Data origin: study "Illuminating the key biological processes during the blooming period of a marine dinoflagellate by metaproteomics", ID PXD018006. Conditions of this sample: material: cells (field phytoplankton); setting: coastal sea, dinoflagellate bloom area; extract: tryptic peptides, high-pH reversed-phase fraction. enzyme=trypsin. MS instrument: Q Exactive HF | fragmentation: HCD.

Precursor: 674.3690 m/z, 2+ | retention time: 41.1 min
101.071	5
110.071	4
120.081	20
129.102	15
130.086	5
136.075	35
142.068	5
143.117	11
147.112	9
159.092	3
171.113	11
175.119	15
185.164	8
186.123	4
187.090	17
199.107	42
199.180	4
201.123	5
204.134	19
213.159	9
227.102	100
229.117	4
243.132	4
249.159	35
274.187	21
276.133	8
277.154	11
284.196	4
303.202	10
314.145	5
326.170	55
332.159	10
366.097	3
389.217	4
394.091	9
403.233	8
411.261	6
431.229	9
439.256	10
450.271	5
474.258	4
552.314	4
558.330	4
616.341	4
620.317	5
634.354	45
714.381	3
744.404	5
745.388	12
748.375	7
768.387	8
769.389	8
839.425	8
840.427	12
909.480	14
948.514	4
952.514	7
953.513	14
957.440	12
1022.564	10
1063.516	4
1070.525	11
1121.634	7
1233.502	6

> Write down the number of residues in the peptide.
12 residues.

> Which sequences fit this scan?
PEVLFQPSFVGK
Posterior probability: 99%
Competing matches: none close

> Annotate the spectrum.
147.112 is y1; 204.134 is y2; 303.202 is y3; 450.271 is y4; 634.354 is y6; 909.480 is y8; 1022.564 is y9; 1121.634 is y10; 227.102 is b2; 326.170 is b3; 439.256 is b4; 714.381 is b6; 129.102 is y1-H2O; 130.086 is y1-NH3; 186.123 is y2-H2O; 616.341 is y6-H2O; 744.404 is y7-H2O; 745.388 is y7-NH3; 552.314 is y10-H2O++; 199.107 is a2; 411.261 is a4; 185.164 is VL-CO internal; 201.123 is EV-CO internal; 213.159 is VL internal; 229.117 is EV internal; 276.133 is FQ internal; 332.159 is PSF internal; 389.217 is LFQ internal; 431.229 is PSFV internal; 101.071 is imm Q; 120.081 is imm F

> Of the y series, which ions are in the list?
y1, y2, y3, y4, y6, y8, y9 and y10.

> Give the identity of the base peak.
That's b2 at m/z 227.102, in other words the first 2 residues (PE), charge 1+.